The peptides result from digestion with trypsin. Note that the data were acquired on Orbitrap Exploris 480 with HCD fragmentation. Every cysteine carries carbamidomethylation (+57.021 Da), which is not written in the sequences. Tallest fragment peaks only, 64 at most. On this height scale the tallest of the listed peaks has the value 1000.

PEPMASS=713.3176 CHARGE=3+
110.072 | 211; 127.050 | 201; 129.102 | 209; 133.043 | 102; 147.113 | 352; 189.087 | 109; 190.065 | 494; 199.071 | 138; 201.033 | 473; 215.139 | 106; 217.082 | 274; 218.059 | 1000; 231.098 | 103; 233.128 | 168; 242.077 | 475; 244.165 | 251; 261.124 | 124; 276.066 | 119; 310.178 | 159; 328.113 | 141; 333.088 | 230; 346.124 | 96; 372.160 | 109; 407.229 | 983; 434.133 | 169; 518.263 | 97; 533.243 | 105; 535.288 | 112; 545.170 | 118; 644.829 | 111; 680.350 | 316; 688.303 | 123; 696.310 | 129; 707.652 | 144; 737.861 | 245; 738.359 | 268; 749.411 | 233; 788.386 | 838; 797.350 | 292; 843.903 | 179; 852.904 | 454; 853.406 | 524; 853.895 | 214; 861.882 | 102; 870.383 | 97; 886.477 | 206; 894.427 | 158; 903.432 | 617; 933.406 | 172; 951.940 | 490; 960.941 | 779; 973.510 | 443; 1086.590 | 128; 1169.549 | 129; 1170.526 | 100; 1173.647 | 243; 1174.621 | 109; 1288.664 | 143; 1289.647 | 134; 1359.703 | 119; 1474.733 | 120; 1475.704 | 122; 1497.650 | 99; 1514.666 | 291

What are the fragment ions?
m/z 147.113: y1+
m/z 310.178: y2+
m/z 407.229: y3+
m/z 535.288: y4+
m/z 749.411: y6+
m/z 886.477: y7+
m/z 973.510: y8+
m/z 1086.590: y9+
m/z 1288.664: y11+
m/z 644.829: y11++
m/z 1359.703: y12+
m/z 680.350: y12++
m/z 737.861: y13++
m/z 788.386: y14++
m/z 852.904: y15++
m/z 903.432: y16++
m/z 960.941: y17++
m/z 218.059: b2+
m/z 333.088: b3+
m/z 434.133: b4+
m/z 129.102: y1-H2O+
m/z 518.263: y4-NH3+
m/z 843.903: y15-H2O++
m/z 894.427: y16-H2O++
m/z 951.940: y17-H2O++
m/z 545.170: b5-H2O+
m/z 190.065: a2+
m/z 189.087: int DT-CO
m/z 199.071: int DT-H2O
m/z 215.139: int TL
m/z 217.082: int DT
m/z 231.098: int TE
m/z 233.128: int PY-CO
m/z 261.124: int PY
m/z 276.066: int CD
m/z 328.113: int DTE-H2O
m/z 346.124: int DTE
m/z 110.072: immonium H
m/z 133.043: immonium C(cam)
m/z 738.359: y13++ 13C
m/z 853.406: y15++ 13C

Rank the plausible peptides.
GCDTETDADSLSHTLQPYK (99%)

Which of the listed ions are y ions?
y1, y2, y3, y4, y6, y7, y8, y9, y11, y12, y13, y14, y15, y16 and y17.

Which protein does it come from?
Microtubule-actin cross-linking factor 1, isoforms 1/2/3/4 (Macf1, Q9QXZ0), residues 3474 to 3492.

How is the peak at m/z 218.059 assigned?
m/z 218.059 is identified as b2+, representing the first 2 residues (GC), charge 1+.

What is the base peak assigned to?
The peak at m/z 218.059 is b2+: the first 2 residues (GC), charge 1+.